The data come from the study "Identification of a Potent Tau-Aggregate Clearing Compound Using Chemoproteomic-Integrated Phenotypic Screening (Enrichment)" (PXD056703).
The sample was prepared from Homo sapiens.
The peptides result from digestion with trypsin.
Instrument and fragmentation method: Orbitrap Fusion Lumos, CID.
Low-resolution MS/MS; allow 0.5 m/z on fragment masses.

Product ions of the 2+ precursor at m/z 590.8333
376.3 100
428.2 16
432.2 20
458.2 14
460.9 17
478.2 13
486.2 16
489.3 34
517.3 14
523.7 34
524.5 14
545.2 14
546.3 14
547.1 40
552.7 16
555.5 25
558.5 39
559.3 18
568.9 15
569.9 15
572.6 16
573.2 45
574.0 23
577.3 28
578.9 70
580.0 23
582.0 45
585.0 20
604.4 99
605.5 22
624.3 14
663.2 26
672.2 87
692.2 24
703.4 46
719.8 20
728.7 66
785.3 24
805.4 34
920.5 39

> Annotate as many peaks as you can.
y1 +K[TMT6plex] 376.3; y2 +I 489.3; y3 +D 604.4; y4 +V 703.4; y6 +GC[Carbamidomethyl] 920.5; y6(2+) 460.9; y7(2+) +L 517.3; b4 478.2; b5 +V 577.3; b6 +D 692.2; b7 +I 805.4; precursor-H2O(2+) 582.0; y3+i 605.5

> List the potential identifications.
FLGC[Carbamidomethyl]VDIK[TMT6plex]
Assignment confidence: 0.99
Alternatives: none

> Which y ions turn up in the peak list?
y1, y2, y3, y4, y6 and y7.

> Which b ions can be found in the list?
b4, b5, b6 and b7.

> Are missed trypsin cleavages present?
There are none.

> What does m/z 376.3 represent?
Assignment for m/z 376.3: y1, i.e. the last residue (K), charge 1+.